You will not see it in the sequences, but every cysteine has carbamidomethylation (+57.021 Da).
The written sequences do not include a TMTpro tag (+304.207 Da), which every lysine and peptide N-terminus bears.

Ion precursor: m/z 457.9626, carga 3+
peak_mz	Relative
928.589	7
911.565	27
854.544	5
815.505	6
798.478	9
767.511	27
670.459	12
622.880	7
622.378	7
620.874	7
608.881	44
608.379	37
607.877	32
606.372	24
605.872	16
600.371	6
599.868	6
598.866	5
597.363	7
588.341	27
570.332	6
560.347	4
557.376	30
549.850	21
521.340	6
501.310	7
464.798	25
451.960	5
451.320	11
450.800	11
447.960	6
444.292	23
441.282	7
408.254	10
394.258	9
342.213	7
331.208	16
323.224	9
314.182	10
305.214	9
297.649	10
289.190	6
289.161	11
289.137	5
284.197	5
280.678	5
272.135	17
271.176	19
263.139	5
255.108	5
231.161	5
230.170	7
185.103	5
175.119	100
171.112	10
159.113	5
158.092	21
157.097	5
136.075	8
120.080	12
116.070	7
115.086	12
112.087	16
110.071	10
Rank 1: RGSPLLIGVR
Certainty: very high, 99%
Modifications: only the fixed ones; Theoretical neutral mass: 1370.8683 Da; Intensity explained: 52%; Measured neutral mass: 1370.866 Da; Order not shown by the fragments: none
Ion assignments: 112.087 is R-NH3 immonium | 157.097 is int GV | 158.092 is y(1)-NH3 | 171.112 is int IG | 175.119 is y(1) | 231.161 is b(1)++ | 284.197 is int LIG | 305.214 is whole tag | 314.182 is y(3)-NH3 | 331.208 is y(3) | 408.254 is b(5)++ | 444.292 is y(4) | 451.960 is p-H2O+++ | 464.798 is b(6)++ | 501.310 is b(2)-NH3 | 521.340 is b(7)++ | 549.850 is b(8)++ | 557.376 is y(5) | 588.341 is b(3)-NH3 | 670.459 is y(6) | 767.511 is y(7) | 798.478 is b(5)-NH3 | 815.505 is b(5) | 854.544 is y(8) | 911.565 is y(9) | 928.589 is b(6)

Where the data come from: The specimen is from Homo sapiens. The peptides come from proteins digested with trypsin. These are HCD spectra acquired on Orbitrap Exploris 480.